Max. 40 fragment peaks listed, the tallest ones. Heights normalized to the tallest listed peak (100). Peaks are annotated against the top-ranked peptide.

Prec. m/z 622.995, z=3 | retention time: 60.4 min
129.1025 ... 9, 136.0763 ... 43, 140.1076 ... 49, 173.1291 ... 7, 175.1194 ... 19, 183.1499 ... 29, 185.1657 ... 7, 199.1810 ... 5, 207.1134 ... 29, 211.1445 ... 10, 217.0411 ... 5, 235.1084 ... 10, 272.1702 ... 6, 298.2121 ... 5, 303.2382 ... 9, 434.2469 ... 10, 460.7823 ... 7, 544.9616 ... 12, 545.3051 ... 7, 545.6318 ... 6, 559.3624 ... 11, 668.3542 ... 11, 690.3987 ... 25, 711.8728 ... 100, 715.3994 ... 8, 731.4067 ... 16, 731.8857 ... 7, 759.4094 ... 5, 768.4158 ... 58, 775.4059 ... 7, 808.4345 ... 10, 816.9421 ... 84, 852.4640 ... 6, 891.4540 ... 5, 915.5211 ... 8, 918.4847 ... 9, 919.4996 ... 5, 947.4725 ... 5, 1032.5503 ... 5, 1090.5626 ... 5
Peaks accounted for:
175.1194 → y1 +R
559.3624 → y4 +SK[Propionyl]L
690.3987 → y5 +M
918.4847 → y7 +PM
668.3542 → y10^2+ +FRN
711.8728 → y11^2+ +S
768.4158 → y12^2+ +L
816.9421 → y13^2+ +P
544.9616 → y13^3+
852.4640 → y14^2+ +A
235.1084 → b2 +YA
759.4094 → y12-H2O^2+
808.4345 → y13-NH3^2+
207.1134 → a2
183.1499 → internal-PL-CO
211.1445 → internal-PL
298.2121 → internal-K[Propionyl]L
136.0763 → immonium Y
Suggested sequence: YAPLSFRNPMMSK[Propionyl]LR
Assignment confidence: 85%
Next best: anything else [15%]
Modified residues: propionylation on K13
Chemical formula: C84H135N23O21S2
Share of listed intensity explained: 71%
Cleavages seen: 9 of 14
Organism: Homo sapiens
Precursor neutral mass: 1865.963 Da
Order not shown by the fragments: F6-N8, P9-M10, S12-L14

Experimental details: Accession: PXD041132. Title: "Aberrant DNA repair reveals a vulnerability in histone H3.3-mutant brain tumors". Organism of origin: Homo sapiens. The study asks how pediatric glioma histone H3.3 mutations (K27M, G34R, G34V) affect histone modifications alongside aberrant DNA repair. U2OS cells expressing SNAP-tagged wild-type or mutant H3.3 were extracted, and histone bands were profiled for post-translational modifications by label-free LC-MS/MS, with solvent blanks included. Conditions of this sample: strain: U2OS; material: cells (histone gel bands from total extract). The proteins had been digested by trypsin. MS instrument: Q Exactive HF | fragmentation: HCD.